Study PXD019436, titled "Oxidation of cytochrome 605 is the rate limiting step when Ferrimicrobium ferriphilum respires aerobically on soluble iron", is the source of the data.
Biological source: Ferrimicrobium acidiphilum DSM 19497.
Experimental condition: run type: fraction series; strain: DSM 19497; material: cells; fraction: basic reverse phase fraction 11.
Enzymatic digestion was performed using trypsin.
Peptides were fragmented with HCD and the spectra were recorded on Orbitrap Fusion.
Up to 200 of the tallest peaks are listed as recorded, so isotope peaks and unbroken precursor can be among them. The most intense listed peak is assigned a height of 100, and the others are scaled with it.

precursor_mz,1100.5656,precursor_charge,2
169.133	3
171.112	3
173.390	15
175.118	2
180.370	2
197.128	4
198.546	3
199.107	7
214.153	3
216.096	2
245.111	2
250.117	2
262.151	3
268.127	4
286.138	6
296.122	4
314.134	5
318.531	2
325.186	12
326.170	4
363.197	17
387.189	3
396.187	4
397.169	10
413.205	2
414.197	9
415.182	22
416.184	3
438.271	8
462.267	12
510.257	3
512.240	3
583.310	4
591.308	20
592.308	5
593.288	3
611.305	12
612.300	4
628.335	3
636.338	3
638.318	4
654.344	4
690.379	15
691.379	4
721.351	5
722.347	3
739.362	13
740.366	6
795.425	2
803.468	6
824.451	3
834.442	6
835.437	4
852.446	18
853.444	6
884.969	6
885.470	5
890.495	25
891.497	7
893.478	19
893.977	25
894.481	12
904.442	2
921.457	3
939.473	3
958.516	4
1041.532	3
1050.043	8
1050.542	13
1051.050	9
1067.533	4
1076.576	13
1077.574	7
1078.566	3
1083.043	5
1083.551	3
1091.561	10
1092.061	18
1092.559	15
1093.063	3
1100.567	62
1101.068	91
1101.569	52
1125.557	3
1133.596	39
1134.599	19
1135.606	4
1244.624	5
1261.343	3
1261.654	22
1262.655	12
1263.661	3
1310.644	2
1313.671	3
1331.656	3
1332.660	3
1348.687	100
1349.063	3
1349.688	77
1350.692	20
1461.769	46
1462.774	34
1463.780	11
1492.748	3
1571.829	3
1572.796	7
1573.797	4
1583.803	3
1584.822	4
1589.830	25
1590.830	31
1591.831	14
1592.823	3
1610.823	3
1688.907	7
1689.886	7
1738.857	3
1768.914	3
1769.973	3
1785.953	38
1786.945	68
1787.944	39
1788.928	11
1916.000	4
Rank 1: TPSQ(deam)PVQISQGWSIVEVTSR
Estimated probability: 95%
Modified residues: deamidation on Q4 | Calculated mass: 2199.1172 Da | Precursor error: -0.2 ppm | Matched intensity: 91% | Bond coverage: 19 of 19 | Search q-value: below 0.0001 | Taxon: Ferrimicrobium acidiphilum
Identified fragments: y1 at 175.12, y2 at 262.15, y3 at 363.20, y4 at 462.27, y5 at 591.31, y6 at 690.38, y7 at 803.47, y8 at 890.50, y9 at 1076.58, y10 at 1133.60, y11 at 1261.65, y12 at 1348.69, y13 at 1461.77, y14 at 1589.83, y14^2 at 795.43, y15 at 1688.91, y16 at 1785.95, y16^2 at 893.48, y19^2 at 1050.04, b2 at 199.11, b3 at 286.14, b4 at 415.18, b5 at 512.24, b6 at 611.31, b7 at 739.36, b8 at 852.45, b9 at 939.47, b10 at 1067.53, b12 at 1310.64, b16 at 1738.86, y11-NH3 at 1244.62, y12-NH3 at 1331.66, y14-H2O at 1571.83, y14-NH3 at 1572.80, y16-NH3 at 1768.91, y16-NH3^2 at 884.97, y19-NH3^2 at 1041.53, b3-H2O at 268.13, b4-H2O at 397.17, b6-H2O at 593.29, b7-H2O at 721.35, b8-H2O at 834.44, b9-H2O at 921.46, b14-H2O at 1492.75, a2 at 171.11, a4 at 387.19, a6 at 583.31, a8 at 824.45, precursor-H2O^2 at 1091.56, precursor-NH3^2 at 1092.06, precursor^2 at 1100.57, int. PV-CO at 169.13, int. PV at 197.13, int. SQ at 216.10, int. PSQ(deam)-H2O at 296.12, int. PSQ(deam) at 314.13, int. PVQ at 325.19, int. Q(deam)PV at 326.17, int. SQ(deam)PV at 413.21, int. PVQI at 438.27, int. PSQ(deam)PV at 510.26, int. PSQ(deam)PVQ at 638.32, b4 iso1 at 416.18, y5 iso1 at 592.31, y6 iso1 at 691.38, b7 iso1 at 740.37, b8 iso1 at 853.44, y16-NH3^2 iso1 at 885.47, y8 iso1 at 891.50, y16^2 iso1 at 893.98, y16^2 iso2 at 894.48, y19^2 iso1 at 1050.54, y19^2 iso2 at 1051.05, y9 iso1 at 1077.57, precursor-NH3^2 iso1 at 1092.56, precursor-NH3^2 iso2 at 1093.06, precursor^2 iso1 at 1101.07, precursor^2 iso2 at 1101.57, y10 iso1 at 1134.60, y10 iso2 at 1135.61, y11 iso1 at 1262.66, y11 iso2 at 1263.66, y12-NH3 iso1 at 1332.66, y12 iso1 at 1349.69, y12 iso2 at 1350.69, y13 iso1 at 1462.77, y13 iso2 at 1463.78, y14-NH3 iso1 at 1573.80, y14 iso1 at 1590.83, y14 iso2 at 1591.83, y14 iso3 at 1592.82, y16 iso1 at 1786.95, y16 iso2 at 1787.94